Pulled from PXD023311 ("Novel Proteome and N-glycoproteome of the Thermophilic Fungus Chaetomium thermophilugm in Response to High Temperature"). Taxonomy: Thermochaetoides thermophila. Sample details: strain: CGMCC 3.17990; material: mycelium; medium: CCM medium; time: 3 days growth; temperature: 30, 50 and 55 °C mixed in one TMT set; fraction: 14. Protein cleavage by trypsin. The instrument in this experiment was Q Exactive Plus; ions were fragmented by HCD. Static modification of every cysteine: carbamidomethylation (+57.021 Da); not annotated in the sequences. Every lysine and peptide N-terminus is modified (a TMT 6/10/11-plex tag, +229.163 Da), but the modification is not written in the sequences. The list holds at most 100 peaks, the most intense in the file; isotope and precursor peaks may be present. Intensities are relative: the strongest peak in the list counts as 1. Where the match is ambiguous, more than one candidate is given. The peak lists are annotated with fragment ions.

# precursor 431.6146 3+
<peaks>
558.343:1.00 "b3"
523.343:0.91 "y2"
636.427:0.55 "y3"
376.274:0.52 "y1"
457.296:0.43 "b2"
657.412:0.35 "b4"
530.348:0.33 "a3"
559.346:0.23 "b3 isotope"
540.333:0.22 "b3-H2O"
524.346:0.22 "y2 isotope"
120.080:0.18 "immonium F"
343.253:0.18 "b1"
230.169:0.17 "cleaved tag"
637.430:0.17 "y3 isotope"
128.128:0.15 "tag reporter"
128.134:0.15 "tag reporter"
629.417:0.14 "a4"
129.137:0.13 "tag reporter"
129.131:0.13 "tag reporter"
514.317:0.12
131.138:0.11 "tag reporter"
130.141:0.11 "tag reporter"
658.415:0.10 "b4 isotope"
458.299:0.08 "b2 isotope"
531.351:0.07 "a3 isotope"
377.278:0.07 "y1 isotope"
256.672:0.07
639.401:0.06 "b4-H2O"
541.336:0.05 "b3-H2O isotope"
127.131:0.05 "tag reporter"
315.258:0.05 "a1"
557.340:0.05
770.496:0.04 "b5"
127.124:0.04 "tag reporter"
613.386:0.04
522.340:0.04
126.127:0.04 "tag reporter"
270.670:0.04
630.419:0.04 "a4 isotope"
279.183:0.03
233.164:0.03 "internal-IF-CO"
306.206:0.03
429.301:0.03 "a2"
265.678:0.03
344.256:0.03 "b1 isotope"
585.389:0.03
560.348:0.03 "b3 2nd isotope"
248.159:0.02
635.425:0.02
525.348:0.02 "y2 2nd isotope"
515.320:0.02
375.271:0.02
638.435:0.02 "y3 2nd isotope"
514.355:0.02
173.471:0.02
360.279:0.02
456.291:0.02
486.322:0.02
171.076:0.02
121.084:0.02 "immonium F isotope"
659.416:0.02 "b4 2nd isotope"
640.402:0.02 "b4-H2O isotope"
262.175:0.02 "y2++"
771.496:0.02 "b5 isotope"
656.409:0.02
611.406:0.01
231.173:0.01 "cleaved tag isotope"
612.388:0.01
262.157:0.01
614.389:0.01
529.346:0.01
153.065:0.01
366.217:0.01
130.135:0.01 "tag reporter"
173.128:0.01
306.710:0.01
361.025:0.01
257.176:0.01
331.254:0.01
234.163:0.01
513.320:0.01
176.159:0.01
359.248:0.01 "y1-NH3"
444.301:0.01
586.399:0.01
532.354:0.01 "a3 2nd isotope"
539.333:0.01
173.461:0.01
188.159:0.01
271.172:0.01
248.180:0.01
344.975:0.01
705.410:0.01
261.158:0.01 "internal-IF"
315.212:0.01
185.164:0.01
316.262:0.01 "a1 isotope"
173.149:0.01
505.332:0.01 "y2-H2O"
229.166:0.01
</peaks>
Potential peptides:
1. LNTVIFK, probability 99%
Mods: only the fixed ones
Molecular formula: C56[13C]8H107N11[15N]2O14
Monoisotopic mass: 1291.8270 Da
Share of listed intensity explained: 89%
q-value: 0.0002
Protein match: Mitochondrial carrier protein (CTHT_0007260, G0RYM9)
Residues: 57-63
Stretches of unproven order: none